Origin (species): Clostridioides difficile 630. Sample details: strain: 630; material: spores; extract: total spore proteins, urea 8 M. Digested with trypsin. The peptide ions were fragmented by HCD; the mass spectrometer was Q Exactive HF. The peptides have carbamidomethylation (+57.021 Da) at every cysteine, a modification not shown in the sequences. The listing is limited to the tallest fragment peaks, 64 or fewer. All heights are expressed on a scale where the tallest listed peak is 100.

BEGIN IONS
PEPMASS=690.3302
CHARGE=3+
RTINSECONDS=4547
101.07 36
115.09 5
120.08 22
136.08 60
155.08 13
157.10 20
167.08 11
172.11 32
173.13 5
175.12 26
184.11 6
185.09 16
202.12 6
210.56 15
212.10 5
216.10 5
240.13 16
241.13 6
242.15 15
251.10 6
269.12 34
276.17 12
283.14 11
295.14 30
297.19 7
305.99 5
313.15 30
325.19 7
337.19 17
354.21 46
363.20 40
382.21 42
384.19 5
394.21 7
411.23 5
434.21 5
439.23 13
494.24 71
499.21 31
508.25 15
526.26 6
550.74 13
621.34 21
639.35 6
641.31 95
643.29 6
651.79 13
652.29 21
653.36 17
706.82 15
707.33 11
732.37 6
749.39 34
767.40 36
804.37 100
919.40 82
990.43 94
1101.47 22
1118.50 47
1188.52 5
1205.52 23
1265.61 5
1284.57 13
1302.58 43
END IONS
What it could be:
- GGPGLGSIQPSQADYFMSTR	99%
PTMs: none
Calculated mass: 2067.9684 Da
Bond coverage: 17 of 19
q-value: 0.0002
Protein match: Ferredoxin/flavodoxin oxidoreductase,alpha subunit (CD630_01160, Q18CK8)
Residues: 107-126
Taxon: Clostridioides difficile
Observed mass: 2067.969 Da
Order not fixed by the main ion series: G1-P3
Peaks accounted for:
y6: 804.37
y5: 641.31
y8: 990.43
y7: 919.40
y4: 494.24
Imm-Y: 136.08
y9: 1118.50
a5: 354.21
y11: 1302.58
b5: 382.21
y3: 363.20
b9: 767.40
Imm-Q: 101.07
b4: 269.12
b9-H2O: 749.39
int(PSQAD): 499.21
int(QPS): 313.15
int(QPS-H2O): 295.14
y1: 175.12
y10: 1205.52
Imm-F: 120.08
y9-NH3: 1101.47
b8-H2O: 621.34
int(PS-CO): 157.10
int(PS): 185.09
int(IQ): 242.15
b7-H2O: 508.25
y12-H2O²⁺: 706.82
int(GP): 155.08
b6: 439.23
y11²⁺: 651.79
y9-H2O²⁺: 550.74
y11-H2O: 1284.57
y2: 276.17
int(PS-H2O): 167.08
int(GPGL): 325.19
b8: 639.35
b7: 526.26
a4: 241.13
a3: 184.11
b14: 1265.61
int(SQ): 216.10
int(PSQA): 384.19
b3: 212.10
a6: 411.23